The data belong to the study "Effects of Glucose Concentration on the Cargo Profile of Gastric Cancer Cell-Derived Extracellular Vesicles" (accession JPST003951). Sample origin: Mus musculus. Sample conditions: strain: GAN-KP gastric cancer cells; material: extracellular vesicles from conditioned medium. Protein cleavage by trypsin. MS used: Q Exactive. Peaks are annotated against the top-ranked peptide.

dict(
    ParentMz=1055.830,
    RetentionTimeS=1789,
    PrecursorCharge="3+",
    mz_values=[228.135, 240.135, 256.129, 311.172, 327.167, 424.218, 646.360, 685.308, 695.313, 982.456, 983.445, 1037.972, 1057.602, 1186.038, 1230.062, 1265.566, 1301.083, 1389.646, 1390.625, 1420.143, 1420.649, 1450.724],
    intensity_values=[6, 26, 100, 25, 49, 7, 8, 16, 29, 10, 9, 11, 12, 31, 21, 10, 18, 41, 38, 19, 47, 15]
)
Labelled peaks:
m/z 228.14: a3
m/z 240.14: internal-AAP
m/z 256.13: b3
m/z 311.17: internal-AAAP
m/z 327.17: b4
m/z 424.22: b5
m/z 646.36: y5
m/z 695.31: y12++
m/z 1186.04: y23++
m/z 1389.65: y12
m/z 1420.14: y29++
m/z 1420.65: y29++ isotope
Rank 1: (+42.01)-AAAAPAAAASPEAPAVSGSADPETGDEDSREVR
Conf.: toss-up, 60%
Close rivals: something unlisted (toss-up, 40%)
Observed mass: 3164.468 Da